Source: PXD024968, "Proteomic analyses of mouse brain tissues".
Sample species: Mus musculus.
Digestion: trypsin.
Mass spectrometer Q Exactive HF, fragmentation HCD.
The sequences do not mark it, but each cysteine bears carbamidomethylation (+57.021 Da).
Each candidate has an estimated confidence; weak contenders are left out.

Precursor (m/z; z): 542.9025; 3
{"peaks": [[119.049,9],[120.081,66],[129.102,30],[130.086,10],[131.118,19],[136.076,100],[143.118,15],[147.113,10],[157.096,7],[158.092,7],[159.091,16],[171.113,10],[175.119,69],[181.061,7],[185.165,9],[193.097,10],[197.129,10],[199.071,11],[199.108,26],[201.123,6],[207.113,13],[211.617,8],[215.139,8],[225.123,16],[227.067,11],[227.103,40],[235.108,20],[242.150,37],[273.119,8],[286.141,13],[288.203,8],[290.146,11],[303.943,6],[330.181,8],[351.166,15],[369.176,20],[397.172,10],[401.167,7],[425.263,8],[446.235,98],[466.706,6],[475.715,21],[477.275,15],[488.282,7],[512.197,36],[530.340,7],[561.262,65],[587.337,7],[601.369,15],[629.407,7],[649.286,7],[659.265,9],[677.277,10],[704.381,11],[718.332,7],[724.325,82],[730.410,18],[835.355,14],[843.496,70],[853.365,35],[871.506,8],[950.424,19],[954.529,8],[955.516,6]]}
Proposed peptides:
  EDGLDFPEYDGVDR | 99%
Mods: none
Protein: Calsequestrin-1 (Casq1, O09165)
Residues: 35-48
Species: Mus musculus
Measured neutral mass: 1625.686 Da
Cleavage: one end was not made by the enzyme
Peaks accounted for: 136.076 [Imm-Y], 446.235 [y4], 724.325 [y6], 175.119 [y1], 120.081 [Imm-F], 561.262 [y5], 227.103 [internal PE], 512.197 [b5-H2O], 853.365 [y7], 129.102 [internal GV-CO], 199.108 [internal PE-CO], 475.715 [y8++], 950.424 [y8], 143.118 [internal GL-CO], 835.355 [y7-H2O], 286.141 [internal DGL], 227.067 [b2-H2O], 290.146 [y2], 677.277 [b6], 171.113 [internal GL], 397.172 [b4-H2O], 659.265 [b6-H2O], 273.119 [y2-NH3], 157.096 [internal GV], 649.286 [a6], 401.167 [internal DGLD], 158.092 [y1-NH3], 466.706 [y8-H2O++]